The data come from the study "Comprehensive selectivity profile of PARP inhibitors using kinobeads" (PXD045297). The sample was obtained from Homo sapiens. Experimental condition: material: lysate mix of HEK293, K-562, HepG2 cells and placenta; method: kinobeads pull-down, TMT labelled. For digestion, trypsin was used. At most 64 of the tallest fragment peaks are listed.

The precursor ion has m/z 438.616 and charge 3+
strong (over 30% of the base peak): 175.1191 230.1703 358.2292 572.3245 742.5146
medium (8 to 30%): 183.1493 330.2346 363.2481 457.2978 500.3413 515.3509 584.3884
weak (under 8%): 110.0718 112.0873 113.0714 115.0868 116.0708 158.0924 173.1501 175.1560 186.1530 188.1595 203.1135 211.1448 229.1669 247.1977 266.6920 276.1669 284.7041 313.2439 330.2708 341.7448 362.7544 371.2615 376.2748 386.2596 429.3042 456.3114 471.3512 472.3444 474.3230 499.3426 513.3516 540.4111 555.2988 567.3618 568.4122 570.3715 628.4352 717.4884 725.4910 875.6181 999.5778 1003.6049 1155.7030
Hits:
* (tmt)-QVDPLK(tmt)R, probability 98%
Molecular formula: C53[13C]8H106N14[15N]2O15 | Calculated mass: 1312.8233 Da | Explained intensity: 78% | Bond coverage: 5 of 6 | Protein: 5'-AMP-activated protein kinase catalytic subunit alpha-2 (PRKAA2, P54646) | Residues: 250-256 | Organism: Homo sapiens | Specificity: one end was not made by the enzyme | Residues whose order the peaks leave open: P4-L5
Fragment annotation: 112.0873: imm(R-NH3) | 158.0924: y1-NH3 | 175.1191: y1 | 183.1493: internal-PL-CO | 211.1448: internal-PL | 230.1703: whole tag | 266.6920: y2²⁺ | 330.2346: a1 | 358.2292: b1 | 363.2481: y4-NH3²⁺ | 429.3042: a2 | 457.2978: b2 | 471.3512: internal-LK(tmt) | 515.3509: y2-NH3 | 555.2988: b3-NH3 | 572.3245: b3 | 628.4352: y3-NH3 | 725.4910: y4-NH3 | 742.5146: y4